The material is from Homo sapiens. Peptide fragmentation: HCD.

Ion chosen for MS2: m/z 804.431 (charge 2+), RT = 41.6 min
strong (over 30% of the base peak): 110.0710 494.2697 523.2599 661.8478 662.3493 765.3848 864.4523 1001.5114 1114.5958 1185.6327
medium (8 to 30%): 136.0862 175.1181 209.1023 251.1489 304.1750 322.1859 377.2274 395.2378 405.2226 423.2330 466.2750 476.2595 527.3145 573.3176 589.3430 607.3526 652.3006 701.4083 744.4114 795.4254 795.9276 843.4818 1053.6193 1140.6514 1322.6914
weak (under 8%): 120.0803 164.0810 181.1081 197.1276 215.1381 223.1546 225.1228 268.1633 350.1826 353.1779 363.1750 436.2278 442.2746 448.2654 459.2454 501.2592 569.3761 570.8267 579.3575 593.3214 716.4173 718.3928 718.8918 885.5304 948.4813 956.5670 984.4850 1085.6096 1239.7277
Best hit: ATIHALHVLESGGFR
Assignment confidence: 99%
Formula: C72H114N22O20
Calculated monoisotopic mass: 1606.8580 Da
Explained intensity: 85%
Source protein: Pyrroline-5-carboxylate reductase 1, mitochondrial (PYCR1, P32322)
Location: 237-251
Taxon: Homo sapiens
Measured neutral mass: 1606.847 Da
Order taken from the database: A1-T2
Annotation:
- immonium H, 110.0710
- immonium F, 120.0803
- y1+, 175.1181
- internal HA-CO, 181.1081
- internal TI-H2O, 197.1276
- internal HA, 209.1023
- internal TI, 215.1381
- internal IH-CO, 223.1546
- internal IH, 251.1489
- b3-H2O+, 268.1633
- y2-H2O+, 304.1750
- y2+, 322.1859
- a4+, 395.2378
- b4-H2O+, 405.2226
- b4+, 423.2330
- y4+, 436.2278
- internal HALH, 459.2454
- a5+, 466.2750
- b5-H2O+, 476.2595
- b5+, 494.2697
- y9++, 501.2592
- y5+, 523.2599
- a6+, 579.3575
- b6-H2O+, 589.3430
- y11++, 593.3214
- b6+, 607.3526
- y6+, 652.3006
- y12++, 661.8478
- y12++ 13C, 662.3493
- a7+, 716.4173
- y13++, 718.3928
- y13++ 13C, 718.8918
- b7+, 744.4114
- y7+, 765.3848
- prec-H2O++, 795.4254
- prec-H2O++ 13C, 795.9276
- b8+, 843.4818
- y8+, 864.4523
- b9+, 956.5670
- y9-NH3+, 984.4850
- y9+, 1001.5114
- b10+, 1085.6096
- y10+, 1114.5958
- y11+, 1185.6327
- y12+, 1322.6914